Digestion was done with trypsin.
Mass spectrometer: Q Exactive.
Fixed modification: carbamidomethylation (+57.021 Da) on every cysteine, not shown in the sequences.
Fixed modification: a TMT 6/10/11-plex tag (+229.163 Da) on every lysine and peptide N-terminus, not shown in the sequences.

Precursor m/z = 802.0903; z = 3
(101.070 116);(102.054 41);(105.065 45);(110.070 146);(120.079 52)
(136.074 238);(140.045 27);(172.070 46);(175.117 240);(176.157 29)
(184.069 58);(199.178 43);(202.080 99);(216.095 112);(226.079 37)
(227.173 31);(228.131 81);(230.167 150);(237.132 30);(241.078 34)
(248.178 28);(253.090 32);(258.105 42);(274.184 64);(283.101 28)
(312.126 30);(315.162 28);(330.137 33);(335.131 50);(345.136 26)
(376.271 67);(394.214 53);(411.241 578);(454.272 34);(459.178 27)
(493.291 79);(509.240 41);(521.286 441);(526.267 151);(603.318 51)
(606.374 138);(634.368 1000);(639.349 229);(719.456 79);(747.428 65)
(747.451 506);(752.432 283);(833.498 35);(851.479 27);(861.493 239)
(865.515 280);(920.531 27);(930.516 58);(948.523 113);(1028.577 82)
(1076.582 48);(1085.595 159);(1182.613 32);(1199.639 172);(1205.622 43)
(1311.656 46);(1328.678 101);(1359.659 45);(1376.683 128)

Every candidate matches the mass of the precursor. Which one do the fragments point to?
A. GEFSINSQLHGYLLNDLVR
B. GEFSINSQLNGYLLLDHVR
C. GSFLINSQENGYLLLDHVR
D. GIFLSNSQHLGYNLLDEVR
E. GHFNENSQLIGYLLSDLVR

C
The matched b and y ions number 4 for A, 12 for B, 19 for C, 7 for D and 2 for E.

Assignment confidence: very likely
Labelled peaks:
mz,ion
101.07,imm(Q)
102.05,imm(E)
110.07,imm(H)
120.08,imm(F)
136.07,imm(Y)
172.07,internal NG
175.12,y1
184.07,internal NS-H2O
199.18,internal LI-CO
202.08,internal NS
216.10,internal SQ
227.17,internal LI
228.13,internal IN
230.17,cleaved tag
237.13,internal HV
253.09,internal DH
258.11,internal QE
274.18,y2
312.13,internal NSQ-H2O
315.16,internal INS
330.14,internal NSQ
335.13,internal NGY
345.14,internal SQE
394.21,y3-NH3
411.24,y3
459.18,internal NSQE
493.29,a3
509.24,y4-NH3
521.29,b3
526.27,y4
606.37,a4
634.37,b4
639.35,y5
719.46,a5
747.45,b5
752.43,y6
833.50,a6
861.49,b6
865.52,y7
920.53,a7
930.52,b7-H2O
948.52,b7
1028.58,y8
1076.58,b8
1085.60,y9
1182.61,y10-NH3
1199.64,y10
1205.62,b9
1311.66,y11-NH3
1328.68,y11
1359.66,b11-NH3
1376.68,b11